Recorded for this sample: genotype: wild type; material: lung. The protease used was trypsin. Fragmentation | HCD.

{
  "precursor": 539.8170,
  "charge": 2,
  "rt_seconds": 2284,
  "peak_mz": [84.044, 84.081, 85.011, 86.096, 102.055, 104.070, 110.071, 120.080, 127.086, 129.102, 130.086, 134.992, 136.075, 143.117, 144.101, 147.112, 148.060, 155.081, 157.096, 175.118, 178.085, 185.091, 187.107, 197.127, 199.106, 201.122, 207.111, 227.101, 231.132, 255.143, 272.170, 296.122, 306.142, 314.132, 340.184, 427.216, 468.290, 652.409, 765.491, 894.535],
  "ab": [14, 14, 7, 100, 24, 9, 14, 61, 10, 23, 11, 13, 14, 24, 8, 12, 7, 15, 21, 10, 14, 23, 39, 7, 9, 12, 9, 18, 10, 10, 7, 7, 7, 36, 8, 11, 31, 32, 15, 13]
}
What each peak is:
84.04 → Imm-E-H2O
86.10 → Imm-L/I
102.06 → Imm-E
157.10 → a2
175.12 → y1
185.09 → b2
197.13 → internal PV
199.11 → internal PE-CO
227.10 → internal PE
255.14 → y2-NH3
272.17 → y2
296.12 → b3-H2O
314.13 → b3
340.18 → internal PEL
427.22 → b4
468.29 → y4
652.41 → y6
765.49 → y7
894.54 → y8
First choice: SPELLAPVPR
P(correct): 0.99
Other candidates: n/a
Molecular formula: C49H83N13O14; Mass error: +1.1 ppm; Explained intensity: 54%; Measured neutral mass: 1077.619 Da